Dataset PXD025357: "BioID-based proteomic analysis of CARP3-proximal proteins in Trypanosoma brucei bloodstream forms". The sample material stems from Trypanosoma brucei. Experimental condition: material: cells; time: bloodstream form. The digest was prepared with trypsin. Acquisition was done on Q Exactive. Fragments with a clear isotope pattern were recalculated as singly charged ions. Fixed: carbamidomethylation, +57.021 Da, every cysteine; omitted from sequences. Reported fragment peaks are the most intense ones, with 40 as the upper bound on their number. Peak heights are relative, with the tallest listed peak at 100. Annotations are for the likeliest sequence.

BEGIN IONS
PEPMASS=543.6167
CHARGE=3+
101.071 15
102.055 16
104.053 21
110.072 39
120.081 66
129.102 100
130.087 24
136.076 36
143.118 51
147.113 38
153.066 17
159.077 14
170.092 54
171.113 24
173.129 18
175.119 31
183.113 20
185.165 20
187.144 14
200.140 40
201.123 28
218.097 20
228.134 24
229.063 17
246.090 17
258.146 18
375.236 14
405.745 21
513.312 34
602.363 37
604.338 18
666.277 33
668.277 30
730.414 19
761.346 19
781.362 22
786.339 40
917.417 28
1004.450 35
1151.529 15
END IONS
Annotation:
  101.07 immonium Q
  102.06 immonium E
  159.08 a2
  175.12 y1
  375.24 y3
  602.36 y5
  786.34 b7
First choice: DADREAQLQNILSR
Probability correct: 0.90
PTMs: none
Calculated mass: 1627.8278 Da
Mass error: +0.3 ppm
Share of listed intensity explained: 14%
Backbone bonds with an ion: 4 of 13
From protein: Uncharacterized protein (Tb07.28B13.90, Q57WI9)
Measured neutral mass: 1627.828 Da